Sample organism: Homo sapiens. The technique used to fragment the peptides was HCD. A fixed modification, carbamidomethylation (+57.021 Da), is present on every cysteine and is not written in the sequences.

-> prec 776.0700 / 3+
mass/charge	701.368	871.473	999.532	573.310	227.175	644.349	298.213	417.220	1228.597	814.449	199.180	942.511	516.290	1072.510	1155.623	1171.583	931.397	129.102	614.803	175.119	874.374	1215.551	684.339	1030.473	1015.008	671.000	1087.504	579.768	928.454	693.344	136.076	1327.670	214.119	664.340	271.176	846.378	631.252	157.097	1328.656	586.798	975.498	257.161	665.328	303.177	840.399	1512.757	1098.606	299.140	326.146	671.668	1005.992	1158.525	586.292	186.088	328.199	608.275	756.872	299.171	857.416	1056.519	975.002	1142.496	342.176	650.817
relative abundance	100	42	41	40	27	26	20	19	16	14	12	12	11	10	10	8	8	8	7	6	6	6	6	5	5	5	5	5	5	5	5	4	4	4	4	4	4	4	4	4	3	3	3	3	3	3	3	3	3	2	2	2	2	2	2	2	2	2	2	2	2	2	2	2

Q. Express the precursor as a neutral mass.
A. The expression (m/z − 1.00728) × 3 evaluates to 2325.188 Da.

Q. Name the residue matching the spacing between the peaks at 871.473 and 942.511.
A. The separation is 71.038, consistent with alanine (A) at residue mass 71.037.

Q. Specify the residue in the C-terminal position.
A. That is arginine (R).

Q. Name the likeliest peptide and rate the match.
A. LLAPGGNSM(ox)ASGVGVGAGLGAGVNQR
Estimated probability: 0.99

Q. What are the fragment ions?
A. 129.102 [internal-GV-CO]; 157.097 [internal-GV]; 175.119 [y1]; 186.088 [internal-GAG]; 199.180 [a2]; 214.119 [internal-VN]; 227.175 [b2]; 298.213 [b3]; 299.171 [internal-GAGL]; 303.177 [y2]; 326.146 [internal-PGGN]; 342.176 [internal-VNQ]; 417.220 [y3]; 516.290 [y4]; 573.310 [y5]; 644.349 [y6]; 684.339 [y7-NH3]; 701.368 [y7]; 814.449 [y8]; 840.399 [b9-NH3]; 857.416 [b9]; 871.473 [y9]; 928.454 [b10]; 942.511 [y10]; 999.532 [y11]; 1005.992 [y23-H2O++]; 1015.008 [y23++]; 1072.510 [b12]; 1098.606 [y12]; 1155.623 [y13]; 1171.583 [b13]; 1228.597 [b14]; 1327.670 [b15]; 1512.757 [b18]

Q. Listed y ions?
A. y1, y2, y3, y4, y5, y6, y7, y8, y9, y10, y11, y12, y13 and y23.

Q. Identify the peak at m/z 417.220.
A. m/z 417.220 = y3; the last 3 residues (NQR), charge 1+.

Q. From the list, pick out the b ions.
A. b2, b3, b9, b10, b12, b13, b14, b15 and b18.